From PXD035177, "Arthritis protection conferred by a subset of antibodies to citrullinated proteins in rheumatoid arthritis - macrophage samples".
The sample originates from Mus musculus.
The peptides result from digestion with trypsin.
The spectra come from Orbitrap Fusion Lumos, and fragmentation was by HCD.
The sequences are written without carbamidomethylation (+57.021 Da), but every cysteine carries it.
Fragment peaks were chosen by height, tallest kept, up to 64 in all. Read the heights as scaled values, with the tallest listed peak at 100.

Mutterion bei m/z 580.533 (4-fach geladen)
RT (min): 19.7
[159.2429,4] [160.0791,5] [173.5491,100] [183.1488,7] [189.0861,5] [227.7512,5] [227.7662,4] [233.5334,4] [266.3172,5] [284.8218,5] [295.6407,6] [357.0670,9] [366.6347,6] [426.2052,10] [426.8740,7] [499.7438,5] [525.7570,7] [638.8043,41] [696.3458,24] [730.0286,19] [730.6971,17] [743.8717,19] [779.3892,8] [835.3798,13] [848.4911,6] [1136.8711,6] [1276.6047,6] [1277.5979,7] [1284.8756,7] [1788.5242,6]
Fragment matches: y8 at 835.38, y10++ +SK at 525.76, y12 +PE at 1276.60, y12++ at 638.80, y12+++ at 426.21, y14++ +PL at 743.87, y15++ +A at 779.39, y20+++ at 696.35, y21+++ +T at 730.03, y12 iso1 at 1277.60
Candidate: MTDASQKAPLPESKGETSGQEK - 0.90
Chemical formula: C95H159N27O38S | Calculated monoisotopic mass: 2318.1060 Da | Matched intensity: 41% | Bonds covered: 7 of 21 | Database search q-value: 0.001 | Source protein: E3 ubiquitin-protein ligase RNF213 (Rnf213, E9Q555) | Protein positions: 221-242 | Protein's organism: Mus musculus | Order not shown by the fragments: D3-K7, P9-L10, P11-E12, S13-K14, G15-K22